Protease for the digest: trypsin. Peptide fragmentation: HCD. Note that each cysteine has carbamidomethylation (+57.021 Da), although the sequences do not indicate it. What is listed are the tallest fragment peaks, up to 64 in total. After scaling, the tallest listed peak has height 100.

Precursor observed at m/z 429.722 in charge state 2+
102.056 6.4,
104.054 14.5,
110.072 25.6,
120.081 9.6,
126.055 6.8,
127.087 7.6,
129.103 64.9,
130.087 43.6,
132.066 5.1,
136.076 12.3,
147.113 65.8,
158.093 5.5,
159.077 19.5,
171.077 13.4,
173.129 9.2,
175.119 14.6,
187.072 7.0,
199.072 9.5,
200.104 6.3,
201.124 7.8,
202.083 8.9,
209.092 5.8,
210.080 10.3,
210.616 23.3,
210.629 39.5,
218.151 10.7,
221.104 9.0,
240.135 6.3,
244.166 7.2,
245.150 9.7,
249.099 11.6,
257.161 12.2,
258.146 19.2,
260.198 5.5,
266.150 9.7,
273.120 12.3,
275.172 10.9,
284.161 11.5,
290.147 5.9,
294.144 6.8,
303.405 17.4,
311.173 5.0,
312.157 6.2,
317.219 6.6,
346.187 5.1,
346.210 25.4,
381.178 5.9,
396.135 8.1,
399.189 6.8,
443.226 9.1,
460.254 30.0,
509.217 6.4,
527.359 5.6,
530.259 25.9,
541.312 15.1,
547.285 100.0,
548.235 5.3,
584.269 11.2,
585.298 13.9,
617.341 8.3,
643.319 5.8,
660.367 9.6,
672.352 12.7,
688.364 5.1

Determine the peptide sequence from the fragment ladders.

Since the precursor at m/z 429.722 has charge 2+, its neutral mass is 857.429 Da.

Reading the y ions from the C-terminus, with water plus a proton (19.018) as the start:
y1 147.113: +128.095 = K
y2 275.172: +128.059 = Q
y3 346.210: +71.038 = A
y4 460.254: +114.044 = N
y5 547.285: +87.031 = S
y6 660.367: +113.082 = L/I
Subtracting the last y ion from MH+: 198.07 = a gap (residues unknown)

b-ion ladder, read starting at the N-terminus, from a single proton (1.007):
b? 199.072: +198.065 = a gap (residues unknown)
b? 312.157: +113.085 = L/I
b? 399.189: +87.032 = S
b? 584.269: +185.080 = tentatively A + N, or G + Q, order unknown
Step from the last b ion to MH+ less water: 256.16 = tentatively K + Q, order unknown

What the steps support is <gap 198.065>LSNAQK; they leave the rest open. L stands for leucine or isoleucine, which have the same mass.

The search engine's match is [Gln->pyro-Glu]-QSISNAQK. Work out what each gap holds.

- [Gln->pyro-Glu]-QS: calculated 198.064, observed 198.065
The whole peptide comes to 857.424 Da, against 857.429 measured.

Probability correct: 99%
Identified fragments:
129.10  y1-H2O+
130.09  y1-NH3+
147.11  y1+
171.08  a2+
173.13  int(SI-CO)
199.07  b2+
200.10  int(AQ)
201.12  int(SI)
202.08  int(SN)
257.16  y2-H2O+
258.15  y2-NH3+
273.12  int(SNA)
275.17  y2+
284.16  a3+
294.14  b3-H2O+
312.16  b3+
346.21  y3+
381.18  b4-H2O+
399.19  b4+
443.23  y4-NH3+
460.25  y4+
530.26  y5-NH3+
547.29  y5+
584.27  b6+
660.37  y6+